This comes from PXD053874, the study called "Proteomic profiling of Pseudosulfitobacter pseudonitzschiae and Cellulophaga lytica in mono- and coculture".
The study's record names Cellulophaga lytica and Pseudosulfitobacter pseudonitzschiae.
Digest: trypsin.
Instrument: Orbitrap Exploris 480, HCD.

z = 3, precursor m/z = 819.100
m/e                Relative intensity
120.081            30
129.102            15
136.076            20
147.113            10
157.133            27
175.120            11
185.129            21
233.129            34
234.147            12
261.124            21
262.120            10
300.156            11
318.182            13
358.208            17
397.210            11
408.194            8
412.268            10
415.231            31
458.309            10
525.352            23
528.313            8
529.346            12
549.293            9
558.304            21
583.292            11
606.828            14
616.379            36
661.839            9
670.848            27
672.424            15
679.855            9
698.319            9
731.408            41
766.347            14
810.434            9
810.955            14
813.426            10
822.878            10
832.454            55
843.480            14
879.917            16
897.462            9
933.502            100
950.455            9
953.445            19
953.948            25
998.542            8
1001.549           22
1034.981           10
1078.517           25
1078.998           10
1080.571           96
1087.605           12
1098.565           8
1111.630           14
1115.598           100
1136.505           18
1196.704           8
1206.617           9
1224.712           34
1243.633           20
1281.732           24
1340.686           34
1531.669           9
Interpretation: GRVVIFGGGTGNPYFTTDSAAVLR
Conf.: very strong, 99%
Modified residues: none
Formula: C110H171N31O33
Monoisotopic mass: 2454.2656 Da
Intensity explained: 64%
Cleavages seen: 15 of 23
Protein: Uridylate kinase (pyrH, F0RC26)
Organism: Cellulophaga lytica
Order not shown by the fragments: G1-V4, T10-G11, A21-L23
Ion assignments: y9 (933.50); b12 (1115.60); y10 (1080.57); y8 (832.45); y7 (731.41); y6 (616.38); y12 (1340.69); internal PY-CO (233.13); imm. F (120.08); y12(2+) (670.85); b5 (525.35); b11 (1001.55); internal PY (261.12); b12(2+) (558.30); imm. Y (136.08); y11 (1243.63); b6 (672.42); b9 (843.48); b13(2+) (606.83); internal IFG (318.18); a12 (1087.61); y5 (529.35); y1 (175.12); b4 (412.27); y4 (458.31); precursor-NH3(3+) (813.43); internal FGG (262.12); b12-H2O(2+) (549.29); y12-H2O(2+) (661.84); b14-NH3(2+) (679.86); b12-NH3 (1098.57); internal PYF (408.19)
Likely also present: RIPNEFIGALIGPGGK [z=2] - y1 (147.11); y4 (358.21); y5 (415.23); y6 (528.31); b9 (998.54); b10 (1111.63); b11 (1224.71); b12 (1281.73)